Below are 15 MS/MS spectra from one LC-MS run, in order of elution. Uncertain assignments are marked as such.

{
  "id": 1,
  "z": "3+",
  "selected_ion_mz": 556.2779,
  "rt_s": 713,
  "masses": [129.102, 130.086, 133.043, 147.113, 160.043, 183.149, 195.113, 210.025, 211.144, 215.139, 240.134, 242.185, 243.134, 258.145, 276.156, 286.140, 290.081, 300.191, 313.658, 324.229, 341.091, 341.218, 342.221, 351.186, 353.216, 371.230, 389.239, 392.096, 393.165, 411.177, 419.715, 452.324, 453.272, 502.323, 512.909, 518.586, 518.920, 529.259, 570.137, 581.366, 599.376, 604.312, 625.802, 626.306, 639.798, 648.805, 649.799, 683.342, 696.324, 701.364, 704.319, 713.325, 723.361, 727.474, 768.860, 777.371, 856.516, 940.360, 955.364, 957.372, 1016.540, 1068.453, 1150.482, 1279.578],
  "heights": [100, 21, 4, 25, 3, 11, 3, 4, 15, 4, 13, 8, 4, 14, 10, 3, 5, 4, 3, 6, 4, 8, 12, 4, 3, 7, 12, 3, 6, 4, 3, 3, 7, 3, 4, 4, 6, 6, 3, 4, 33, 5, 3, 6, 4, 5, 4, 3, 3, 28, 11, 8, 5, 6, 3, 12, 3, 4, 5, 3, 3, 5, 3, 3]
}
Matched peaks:
129.102: y1-H2O
130.086: y1-NH3
147.113: y1
240.134: b2-H2O
242.185: y2-H2O
258.145: b2
300.191: y5^2+
371.230: y3-H2O
389.239: y3
453.272: PLEL internal
502.323: y4
581.366: y5-H2O
599.376: y5
639.798: b11^2+
704.319: b12^2+
1068.453: b9
Leading candidate: KEYEQSESSPLELK (30%); KEYEQSESSLPELK (25%)
These differ by one swap of neighbours.

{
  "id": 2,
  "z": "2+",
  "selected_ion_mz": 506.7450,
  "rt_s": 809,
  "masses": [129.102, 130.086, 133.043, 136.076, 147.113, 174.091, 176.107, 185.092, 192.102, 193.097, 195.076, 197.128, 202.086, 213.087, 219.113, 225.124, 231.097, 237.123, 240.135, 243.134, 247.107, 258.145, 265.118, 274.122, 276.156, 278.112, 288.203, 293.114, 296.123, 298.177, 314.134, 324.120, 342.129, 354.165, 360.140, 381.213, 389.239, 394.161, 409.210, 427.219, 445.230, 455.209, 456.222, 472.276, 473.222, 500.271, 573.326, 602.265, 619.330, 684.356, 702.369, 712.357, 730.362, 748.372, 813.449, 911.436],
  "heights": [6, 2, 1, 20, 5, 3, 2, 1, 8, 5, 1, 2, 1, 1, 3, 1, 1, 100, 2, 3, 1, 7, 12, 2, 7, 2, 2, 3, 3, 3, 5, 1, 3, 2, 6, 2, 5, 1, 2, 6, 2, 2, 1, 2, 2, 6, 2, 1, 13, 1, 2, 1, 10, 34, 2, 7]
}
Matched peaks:
129.102: y1-H2O
130.086: y1-NH3
136.076: immonium Y
147.113: y1
213.087: T(+27.99)T-H2O internal
225.124: LE-H2O internal
231.097: T(+27.99)T internal
237.123: a2
243.134: LE internal
247.107: b2-H2O
258.145: y2-H2O
265.118: b2
276.156: y2
293.114: YE internal
342.129: ET(+27.99)T-H2O internal
360.140: ET(+27.99)T internal
389.239: y3
394.161: b3
456.222: y7^2+
472.276: y4-H2O
473.222: ET(+27.99)TL internal
619.330: y5
730.362: y6-H2O
748.372: y6
911.436: y7
Leading candidate: TYET(+27.99)TLEK (55%); TYETT(+27.99)LEK (35%)
The peaks do not settle the modification site.
Species: Homo sapiens

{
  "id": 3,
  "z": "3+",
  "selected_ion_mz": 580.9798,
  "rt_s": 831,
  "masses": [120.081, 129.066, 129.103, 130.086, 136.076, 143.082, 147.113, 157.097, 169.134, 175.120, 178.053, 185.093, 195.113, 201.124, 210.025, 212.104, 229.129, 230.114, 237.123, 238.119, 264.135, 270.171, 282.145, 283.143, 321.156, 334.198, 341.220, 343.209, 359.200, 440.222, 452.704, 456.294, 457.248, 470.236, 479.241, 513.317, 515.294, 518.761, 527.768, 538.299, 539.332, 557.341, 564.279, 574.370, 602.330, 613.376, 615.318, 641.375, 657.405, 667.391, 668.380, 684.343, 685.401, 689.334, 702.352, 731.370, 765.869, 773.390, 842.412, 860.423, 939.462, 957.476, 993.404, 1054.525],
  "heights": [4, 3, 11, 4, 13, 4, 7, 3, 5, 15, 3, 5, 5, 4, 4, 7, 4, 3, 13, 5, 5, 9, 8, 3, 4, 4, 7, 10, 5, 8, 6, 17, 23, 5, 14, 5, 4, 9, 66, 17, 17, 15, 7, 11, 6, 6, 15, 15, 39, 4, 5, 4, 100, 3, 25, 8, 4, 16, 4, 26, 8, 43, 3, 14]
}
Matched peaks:
136.076: immonium Y
175.120: y1
359.200: y3
457.248: y9-H2O^2+
515.294: y5
602.330: y6
731.370: y7
Leading candidate: LLMYKASSLESGVPSR picked at isotope +3 (45%)

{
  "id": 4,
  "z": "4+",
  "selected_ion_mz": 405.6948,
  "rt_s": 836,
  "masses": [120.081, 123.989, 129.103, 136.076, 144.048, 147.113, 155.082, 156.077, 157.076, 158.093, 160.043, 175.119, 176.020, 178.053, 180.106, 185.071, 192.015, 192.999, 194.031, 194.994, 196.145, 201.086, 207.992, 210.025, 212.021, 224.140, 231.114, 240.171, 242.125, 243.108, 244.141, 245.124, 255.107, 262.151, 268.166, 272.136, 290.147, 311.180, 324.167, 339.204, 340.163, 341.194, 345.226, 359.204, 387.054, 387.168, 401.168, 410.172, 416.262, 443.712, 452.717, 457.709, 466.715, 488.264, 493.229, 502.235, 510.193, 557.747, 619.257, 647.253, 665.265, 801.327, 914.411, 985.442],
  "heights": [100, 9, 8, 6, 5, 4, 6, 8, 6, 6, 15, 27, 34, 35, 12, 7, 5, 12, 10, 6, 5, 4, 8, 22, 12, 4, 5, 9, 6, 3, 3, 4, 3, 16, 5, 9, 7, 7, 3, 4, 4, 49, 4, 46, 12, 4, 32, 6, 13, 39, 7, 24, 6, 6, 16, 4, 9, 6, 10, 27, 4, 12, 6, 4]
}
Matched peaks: -
Leading candidate: no peptide assigned

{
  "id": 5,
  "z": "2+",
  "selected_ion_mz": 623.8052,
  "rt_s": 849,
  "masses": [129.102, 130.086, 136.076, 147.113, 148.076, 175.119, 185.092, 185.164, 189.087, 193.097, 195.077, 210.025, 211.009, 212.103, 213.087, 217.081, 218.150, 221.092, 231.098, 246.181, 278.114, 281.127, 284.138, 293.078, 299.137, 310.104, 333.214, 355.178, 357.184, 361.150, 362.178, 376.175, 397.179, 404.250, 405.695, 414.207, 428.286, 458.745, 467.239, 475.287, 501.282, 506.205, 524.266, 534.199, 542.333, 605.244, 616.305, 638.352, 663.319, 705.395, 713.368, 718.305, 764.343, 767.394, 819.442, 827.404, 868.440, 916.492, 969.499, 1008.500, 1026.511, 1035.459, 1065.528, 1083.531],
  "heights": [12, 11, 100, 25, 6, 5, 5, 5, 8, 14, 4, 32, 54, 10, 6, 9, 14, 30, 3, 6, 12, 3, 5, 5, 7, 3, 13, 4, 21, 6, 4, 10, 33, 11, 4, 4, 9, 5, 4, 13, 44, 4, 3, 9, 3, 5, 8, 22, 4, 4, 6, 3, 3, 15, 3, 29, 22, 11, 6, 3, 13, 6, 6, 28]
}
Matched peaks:
129.102: y1-H2O
130.086: y1-NH3
136.076: immonium Y
147.113: y1
193.097: a2
213.087: TE-H2O internal
221.092: b2
231.098: TE internal
246.181: y2
278.114: b3
333.214: y3
361.150: b4-H2O
404.250: y4
475.287: y5
638.352: y6
767.394: y7
868.440: y8
1008.500: y10-H2O
1026.511: y10
1065.528: y11-H2O
1083.531: y11
Leading candidate: YGGTTEYAASVK (90%)
Share of listed intensity explained: 47%
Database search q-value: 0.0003
Species: Homo sapiens

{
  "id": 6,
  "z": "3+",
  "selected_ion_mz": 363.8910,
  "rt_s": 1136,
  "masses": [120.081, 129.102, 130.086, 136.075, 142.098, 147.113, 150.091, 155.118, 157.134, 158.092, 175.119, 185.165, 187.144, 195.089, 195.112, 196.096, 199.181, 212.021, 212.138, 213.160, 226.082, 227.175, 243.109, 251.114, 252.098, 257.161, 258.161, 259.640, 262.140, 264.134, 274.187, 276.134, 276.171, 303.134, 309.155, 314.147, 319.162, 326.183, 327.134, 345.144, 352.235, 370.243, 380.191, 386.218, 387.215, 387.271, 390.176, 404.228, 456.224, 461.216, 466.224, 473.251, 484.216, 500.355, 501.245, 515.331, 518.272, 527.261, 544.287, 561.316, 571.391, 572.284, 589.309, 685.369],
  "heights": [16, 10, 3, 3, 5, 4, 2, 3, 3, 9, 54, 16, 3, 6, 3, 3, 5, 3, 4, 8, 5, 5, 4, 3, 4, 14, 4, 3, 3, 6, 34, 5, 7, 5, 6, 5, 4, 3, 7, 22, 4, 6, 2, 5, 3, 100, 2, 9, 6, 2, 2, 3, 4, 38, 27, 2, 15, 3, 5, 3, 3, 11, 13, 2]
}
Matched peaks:
158.092: y1-NH3
175.119: y1
185.165: LV-CO internal
195.112: PP internal
199.181: LL-CO internal
213.160: LV internal
227.175: LL internal
257.161: y2-NH3
274.187: y2
370.243: y3-NH3
387.271: y3
461.216: b4
500.355: y4
561.316: a5
572.284: b5-NH3
589.309: b5
685.369: b6-NH3
Leading candidate: HPPEKLLVR picked at isotope +1 (90%); GFLDRLLVR picked at isotope +1 (5%)
The fragments do not clearly separate these candidates.
Share of listed intensity explained: 55%
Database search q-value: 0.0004
Species: Homo sapiens

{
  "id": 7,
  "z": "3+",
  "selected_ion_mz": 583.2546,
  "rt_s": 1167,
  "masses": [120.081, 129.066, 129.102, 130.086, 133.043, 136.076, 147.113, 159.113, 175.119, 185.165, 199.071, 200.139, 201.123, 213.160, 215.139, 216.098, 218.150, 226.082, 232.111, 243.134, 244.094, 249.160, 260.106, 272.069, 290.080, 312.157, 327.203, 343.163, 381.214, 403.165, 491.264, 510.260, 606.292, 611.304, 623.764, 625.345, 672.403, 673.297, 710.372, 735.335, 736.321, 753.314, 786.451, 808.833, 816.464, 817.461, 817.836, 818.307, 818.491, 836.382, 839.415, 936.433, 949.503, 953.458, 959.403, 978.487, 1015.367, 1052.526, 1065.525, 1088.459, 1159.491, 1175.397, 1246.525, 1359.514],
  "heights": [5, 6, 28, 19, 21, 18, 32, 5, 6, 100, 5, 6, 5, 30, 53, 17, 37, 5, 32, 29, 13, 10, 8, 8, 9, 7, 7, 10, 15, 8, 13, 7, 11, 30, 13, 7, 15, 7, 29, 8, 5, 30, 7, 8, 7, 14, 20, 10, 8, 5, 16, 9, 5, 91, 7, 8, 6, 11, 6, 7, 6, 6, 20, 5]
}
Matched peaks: -
Leading candidate: none found

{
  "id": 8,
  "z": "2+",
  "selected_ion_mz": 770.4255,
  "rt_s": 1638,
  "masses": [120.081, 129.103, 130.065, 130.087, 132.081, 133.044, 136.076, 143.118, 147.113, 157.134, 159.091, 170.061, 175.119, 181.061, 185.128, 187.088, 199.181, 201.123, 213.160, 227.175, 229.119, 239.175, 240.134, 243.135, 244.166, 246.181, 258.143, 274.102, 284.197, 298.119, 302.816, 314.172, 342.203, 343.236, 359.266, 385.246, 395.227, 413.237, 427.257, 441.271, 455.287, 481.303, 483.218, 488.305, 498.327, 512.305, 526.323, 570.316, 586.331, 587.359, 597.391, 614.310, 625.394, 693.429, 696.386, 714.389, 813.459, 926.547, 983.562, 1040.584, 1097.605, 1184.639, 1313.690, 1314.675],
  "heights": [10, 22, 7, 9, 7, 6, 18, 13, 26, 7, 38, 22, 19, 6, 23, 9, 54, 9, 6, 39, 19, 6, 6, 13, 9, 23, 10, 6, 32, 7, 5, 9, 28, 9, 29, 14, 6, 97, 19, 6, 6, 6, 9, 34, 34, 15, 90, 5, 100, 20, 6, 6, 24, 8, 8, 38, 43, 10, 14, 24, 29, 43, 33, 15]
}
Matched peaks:
129.103: y1-H2O
130.087: y1-NH3
147.113: y1
199.181: a2
227.175: b2
586.331: y6
614.310: b7
696.386: y7-H2O
714.389: y7
813.459: y8
926.547: y9
983.562: y10
1040.584: y11
1097.605: y12
1184.639: y13
1313.690: y14
Leading candidate: LLESGGGLVQPGGS(+27.99)LK (85%)
Share of listed intensity explained: 38%
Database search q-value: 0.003

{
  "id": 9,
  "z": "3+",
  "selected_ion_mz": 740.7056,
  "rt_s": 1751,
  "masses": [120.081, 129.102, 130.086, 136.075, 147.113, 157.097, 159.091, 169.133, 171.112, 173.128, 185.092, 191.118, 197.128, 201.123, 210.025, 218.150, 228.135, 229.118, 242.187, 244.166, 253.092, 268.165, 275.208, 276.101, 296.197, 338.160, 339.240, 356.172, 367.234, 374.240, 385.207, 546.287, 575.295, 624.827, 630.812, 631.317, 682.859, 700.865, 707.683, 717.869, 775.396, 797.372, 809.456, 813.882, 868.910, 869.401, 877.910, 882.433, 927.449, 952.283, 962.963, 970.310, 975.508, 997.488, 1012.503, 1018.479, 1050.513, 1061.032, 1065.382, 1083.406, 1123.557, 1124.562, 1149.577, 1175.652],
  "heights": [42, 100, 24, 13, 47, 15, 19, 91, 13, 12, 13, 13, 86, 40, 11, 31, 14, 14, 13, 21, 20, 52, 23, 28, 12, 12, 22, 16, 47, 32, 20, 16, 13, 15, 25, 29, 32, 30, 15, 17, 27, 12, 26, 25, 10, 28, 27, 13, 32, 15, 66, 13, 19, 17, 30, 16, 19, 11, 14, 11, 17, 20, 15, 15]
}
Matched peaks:
129.102: y1-H2O
130.086: y1-NH3
147.113: y1
157.097: GV internal
169.133: a2
171.112: VA internal
197.128: b2
201.123: y2-NH3
218.150: y2
228.135: VQ internal
268.165: PVA internal
296.197: b3
339.240: a4
367.234: b4
374.240: y4
546.287: y6
707.683: y21^3+
775.396: y8
813.882: y16^2+
868.910: y17-H2O^2+
869.401: y17-NH3^2+
877.910: y17^2+
927.449: y18^2+
962.963: y19^2+
975.508: y10
1012.503: y20^2+
1018.479: b10
1061.032: y21^2+
Leading candidate: VPVAVQGEDTVQSLTQGDGVAK plus a sodium ion in place of a proton (+21.982 Da), site not determined (90%)
Species: Homo sapiens

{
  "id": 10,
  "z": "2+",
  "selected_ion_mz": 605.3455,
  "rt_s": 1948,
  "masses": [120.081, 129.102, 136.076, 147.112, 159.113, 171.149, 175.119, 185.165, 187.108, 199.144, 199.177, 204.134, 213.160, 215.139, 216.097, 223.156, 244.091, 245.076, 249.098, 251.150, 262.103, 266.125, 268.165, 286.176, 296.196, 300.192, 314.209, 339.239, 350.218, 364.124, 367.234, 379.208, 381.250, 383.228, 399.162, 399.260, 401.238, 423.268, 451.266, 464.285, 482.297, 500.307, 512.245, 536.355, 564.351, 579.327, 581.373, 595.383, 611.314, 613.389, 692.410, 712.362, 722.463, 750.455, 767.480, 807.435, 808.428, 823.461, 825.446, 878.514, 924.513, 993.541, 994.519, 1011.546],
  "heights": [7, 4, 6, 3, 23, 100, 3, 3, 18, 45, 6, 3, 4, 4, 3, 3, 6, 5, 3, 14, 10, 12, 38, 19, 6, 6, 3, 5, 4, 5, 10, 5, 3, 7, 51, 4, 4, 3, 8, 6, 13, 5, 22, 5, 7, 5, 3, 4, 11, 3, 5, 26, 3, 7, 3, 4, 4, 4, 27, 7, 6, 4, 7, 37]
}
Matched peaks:
159.113: VS-CO internal
171.149: a2
185.165: VL-CO internal
187.108: VS internal
199.144: b2
213.160: VL internal
215.139: LT internal
223.156: LH-CO internal
244.091: y2-H2O
245.076: y2-NH3
251.150: LH internal
262.103: y2
266.125: HQ internal
268.165: b3-H2O
286.176: b3
296.196: VLT-H2O internal
300.192: SVL internal
314.209: VLT internal
350.218: VLH internal
367.234: b4-H2O
379.208: LHQ internal
399.162: y3
399.260: VSVL internal
401.238: SVLT internal
451.266: TVLH internal
512.245: y4
611.314: y5
712.362: y6
807.435: y7-H2O
825.446: y7
924.513: y8
993.541: y9-H2O
994.519: y9-NH3
1011.546: y9
Leading candidate: VVSVLTVLHQD (99%)
Share of listed intensity explained: 79%
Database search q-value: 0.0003

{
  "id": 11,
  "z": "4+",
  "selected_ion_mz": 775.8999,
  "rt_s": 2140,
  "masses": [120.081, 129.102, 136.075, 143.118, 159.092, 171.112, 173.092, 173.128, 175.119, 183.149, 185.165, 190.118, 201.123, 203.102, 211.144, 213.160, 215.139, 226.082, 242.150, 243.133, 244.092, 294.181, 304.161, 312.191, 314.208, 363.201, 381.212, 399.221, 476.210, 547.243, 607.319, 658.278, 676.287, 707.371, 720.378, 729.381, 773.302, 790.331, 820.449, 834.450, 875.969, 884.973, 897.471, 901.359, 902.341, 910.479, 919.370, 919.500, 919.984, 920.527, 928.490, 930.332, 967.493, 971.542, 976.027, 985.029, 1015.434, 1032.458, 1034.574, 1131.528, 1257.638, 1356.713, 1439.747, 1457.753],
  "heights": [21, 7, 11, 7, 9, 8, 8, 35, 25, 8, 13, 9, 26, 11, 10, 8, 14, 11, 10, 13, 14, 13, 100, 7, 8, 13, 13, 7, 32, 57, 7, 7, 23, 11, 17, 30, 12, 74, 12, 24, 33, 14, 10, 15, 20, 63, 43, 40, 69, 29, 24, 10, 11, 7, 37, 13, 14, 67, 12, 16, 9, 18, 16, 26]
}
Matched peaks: -
Leading candidate: no confident match

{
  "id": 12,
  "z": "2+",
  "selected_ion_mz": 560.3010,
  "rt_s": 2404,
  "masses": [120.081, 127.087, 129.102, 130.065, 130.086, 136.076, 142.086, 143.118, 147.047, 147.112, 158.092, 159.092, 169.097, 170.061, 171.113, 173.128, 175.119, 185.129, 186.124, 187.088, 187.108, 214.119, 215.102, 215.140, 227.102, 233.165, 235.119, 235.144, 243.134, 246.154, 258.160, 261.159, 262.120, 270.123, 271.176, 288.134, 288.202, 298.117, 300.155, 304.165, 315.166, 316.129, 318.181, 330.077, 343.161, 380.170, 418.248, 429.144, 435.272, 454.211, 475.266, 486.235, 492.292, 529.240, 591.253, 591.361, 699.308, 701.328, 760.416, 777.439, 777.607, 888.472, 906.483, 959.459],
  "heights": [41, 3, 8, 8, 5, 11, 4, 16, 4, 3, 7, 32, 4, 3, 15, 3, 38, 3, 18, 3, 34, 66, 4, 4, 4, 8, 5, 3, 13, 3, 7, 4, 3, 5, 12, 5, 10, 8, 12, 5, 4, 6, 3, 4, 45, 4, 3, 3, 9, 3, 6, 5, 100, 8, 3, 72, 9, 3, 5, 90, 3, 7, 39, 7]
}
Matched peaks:
120.081: immonium F
158.092: y1-NH3
159.092: immonium W
175.119: y1
186.124: a2
214.119: b2
215.140: LE-CO internal
233.165: FI-CO internal
243.134: LE internal
261.159: FI internal
271.176: y2-NH3
288.134: EW-CO internal
288.202: y2
298.117: EW-H2O internal
304.165: VGF internal
315.166: a3
316.129: EW internal
318.181: GFI internal
343.161: b3
418.248: y3-NH3
435.272: y3
475.266: y4-NH3
492.292: y4
529.240: b4
591.361: y5
760.416: y6-NH3
777.439: y6
888.472: y7-H2O
906.483: y7
Leading candidate: (+43.01)-GLEWVGFIR (90%)
Share of listed intensity explained: 76%
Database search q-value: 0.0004
Species: Homo sapiens

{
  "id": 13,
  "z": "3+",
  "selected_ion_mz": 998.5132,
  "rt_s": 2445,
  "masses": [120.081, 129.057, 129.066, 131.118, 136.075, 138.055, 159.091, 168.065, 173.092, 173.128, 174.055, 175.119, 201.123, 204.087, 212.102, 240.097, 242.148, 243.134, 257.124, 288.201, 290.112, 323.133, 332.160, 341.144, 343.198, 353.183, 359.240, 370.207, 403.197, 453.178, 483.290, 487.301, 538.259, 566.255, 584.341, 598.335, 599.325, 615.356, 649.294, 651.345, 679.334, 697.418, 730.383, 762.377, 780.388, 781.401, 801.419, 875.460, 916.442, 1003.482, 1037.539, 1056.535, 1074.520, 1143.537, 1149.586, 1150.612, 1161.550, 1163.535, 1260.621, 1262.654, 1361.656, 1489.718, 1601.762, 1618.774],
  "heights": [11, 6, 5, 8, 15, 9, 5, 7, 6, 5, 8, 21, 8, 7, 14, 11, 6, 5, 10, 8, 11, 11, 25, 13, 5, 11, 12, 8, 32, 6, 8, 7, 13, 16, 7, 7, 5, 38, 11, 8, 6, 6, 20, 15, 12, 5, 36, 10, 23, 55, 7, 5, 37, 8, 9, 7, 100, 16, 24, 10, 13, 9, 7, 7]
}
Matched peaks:
136.075: immonium Y
159.091: immonium W
173.128: TV-CO internal
175.119: y1
201.123: TV internal
242.148: IQ internal
243.134: LE internal
257.124: QQ internal
288.201: y2
290.112: W(+31.99)A internal
332.160: b2
343.198: TIQ internal
359.240: y3
370.207: IQQ internal
403.197: b3
453.178: W(+31.99)AY internal
483.290: IQQL internal
487.301: y4
566.255: b4
598.335: y5-NH3
615.356: y5
651.345: a5
679.334: b5
730.383: y6
762.377: b6-H2O
780.388: b6
801.419: y7
875.460: b7-H2O
916.442: y8
1003.482: y9
1074.520: y10
1143.537: y11-H2O
1149.586: b9
1161.550: y11
1260.621: y12
1262.654: b10
1361.656: y13
1489.718: y14
1601.762: y15-NH3
1618.774: y15
Leading candidate: LW(+31.99)AYLTIQQLLEQTVSASDADQQALR (90%)
Share of listed intensity explained: 76%
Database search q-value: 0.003
Species: Homo sapiens

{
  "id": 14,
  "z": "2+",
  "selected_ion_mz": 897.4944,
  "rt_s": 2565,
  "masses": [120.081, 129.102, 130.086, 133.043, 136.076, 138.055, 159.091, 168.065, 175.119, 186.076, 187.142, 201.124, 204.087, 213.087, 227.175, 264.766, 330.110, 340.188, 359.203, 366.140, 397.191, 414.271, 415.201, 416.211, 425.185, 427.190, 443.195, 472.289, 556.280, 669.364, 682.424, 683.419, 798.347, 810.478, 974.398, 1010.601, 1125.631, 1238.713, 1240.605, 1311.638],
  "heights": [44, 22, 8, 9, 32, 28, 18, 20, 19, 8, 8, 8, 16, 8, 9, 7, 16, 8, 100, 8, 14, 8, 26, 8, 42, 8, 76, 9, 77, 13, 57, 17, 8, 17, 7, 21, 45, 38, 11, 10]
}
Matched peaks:
175.119: y1
201.124: SL internal
227.175: LL internal
330.110: b3
359.203: y3
415.201: a4
425.185: b4-H2O
443.195: b4
472.289: y4
556.280: b5
669.364: b6
682.424: y6
810.478: y7
1010.601: y9
1125.631: y10
1238.713: y11
Leading candidate: C(+39.99)VSLLLDLSQPLLPSR (70%)

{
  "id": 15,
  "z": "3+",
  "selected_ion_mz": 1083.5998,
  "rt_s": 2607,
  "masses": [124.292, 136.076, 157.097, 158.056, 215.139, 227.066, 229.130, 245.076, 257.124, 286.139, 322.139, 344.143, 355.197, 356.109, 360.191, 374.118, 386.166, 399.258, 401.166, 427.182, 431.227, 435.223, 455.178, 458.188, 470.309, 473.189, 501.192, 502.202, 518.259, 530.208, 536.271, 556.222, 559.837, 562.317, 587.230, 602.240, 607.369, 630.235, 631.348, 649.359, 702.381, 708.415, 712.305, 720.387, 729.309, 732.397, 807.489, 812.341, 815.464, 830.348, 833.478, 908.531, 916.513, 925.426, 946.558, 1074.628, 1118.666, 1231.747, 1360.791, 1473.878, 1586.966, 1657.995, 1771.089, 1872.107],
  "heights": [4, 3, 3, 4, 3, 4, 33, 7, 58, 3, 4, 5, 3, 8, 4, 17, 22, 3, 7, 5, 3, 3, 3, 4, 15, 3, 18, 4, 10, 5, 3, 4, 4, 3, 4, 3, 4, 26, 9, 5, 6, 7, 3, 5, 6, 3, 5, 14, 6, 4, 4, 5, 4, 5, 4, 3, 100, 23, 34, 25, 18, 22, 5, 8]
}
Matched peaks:
136.076: immonium Y
157.097: GV internal
158.056: b2
215.139: TL internal
227.066: ED-H2O internal
229.130: a3
245.076: ED internal
257.124: b3
286.139: GVE internal
322.139: SAY internal
344.143: VED internal
356.109: EDE-H2O internal
374.118: EDE internal
386.166: b4
399.258: ITIA internal
401.166: GVED internal
435.223: LSAY internal
470.309: y4
473.189: VEDE internal
501.192: b5
559.837: y10^2+
602.240: a6
607.369: y5
630.235: b6
708.415: y6
729.309: b7
807.489: y7
812.341: b8-H2O
830.348: b8
908.531: y8
925.426: b9-H2O
1118.666: y10
1231.747: y11
1360.791: y12
1473.878: y13
1586.966: y14
1657.995: y15
1771.089: y16
Leading candidate: (+43.01)-GGVEDEVTLSAYITIALLEIPLTVTHPVVR (90%)
Share of listed intensity explained: 82%
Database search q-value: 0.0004
Species: Homo sapiens

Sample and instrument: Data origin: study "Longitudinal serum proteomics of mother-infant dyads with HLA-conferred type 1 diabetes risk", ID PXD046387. The sample was prepared from Homo sapiens. Serum proteomes were profiled longitudinally in mother-infant dyads with HLA-conferred type 1 diabetes susceptibility, where infants were weaned to extensively hydrolyzed or regular infant formula. Maternal samples were taken in pregnancy, at delivery and postpartum, and infant samples from cord blood onward, to study feeding effects, dyad correlations and perinatal and age-related changes. Digestion enzyme: trypsin. Instrument and fragmentation method: Q Exactive HF, HCD.